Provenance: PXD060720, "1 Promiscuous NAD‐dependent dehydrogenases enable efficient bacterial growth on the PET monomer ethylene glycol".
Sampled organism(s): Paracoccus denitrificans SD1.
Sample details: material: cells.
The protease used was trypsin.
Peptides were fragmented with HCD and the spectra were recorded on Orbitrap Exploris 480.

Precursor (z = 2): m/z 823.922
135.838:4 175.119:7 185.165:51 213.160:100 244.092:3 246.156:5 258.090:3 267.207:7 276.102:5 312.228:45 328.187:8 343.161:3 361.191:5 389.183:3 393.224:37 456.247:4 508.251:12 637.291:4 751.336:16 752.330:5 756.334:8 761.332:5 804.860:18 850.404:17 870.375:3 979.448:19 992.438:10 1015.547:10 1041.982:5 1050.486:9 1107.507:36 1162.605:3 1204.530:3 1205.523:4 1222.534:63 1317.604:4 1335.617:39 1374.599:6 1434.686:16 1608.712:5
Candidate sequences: {"VLVIDGAEVNEN[+0.9840]FAR": "99%"}
Molecular formula: C72H115N19O25 | Calculated mass: 1645.8312 Da | Matched intensity: 82% | Bonds covered: 13 of 14 | Organism: Paracoccus denitrificans | Precursor neutral mass: 1645.829 Da | Stretches of unproven order: V1-L2
Identified fragments:
mz,ion
175.119,y1
185.165,a2
213.160,b2
244.092,int NE
246.156,y2
312.228,b3
328.187,int VID
343.161,int EVN
393.224,y3
508.251,y4
637.291,y5
751.336,y6
850.404,y7
979.448,y8
1050.486,y9
1107.507,y10
1204.530,y11-H2O
1205.523,y11-H2O iso1
1222.534,y11
1317.604,y12-H2O
1335.617,y12
1434.686,y13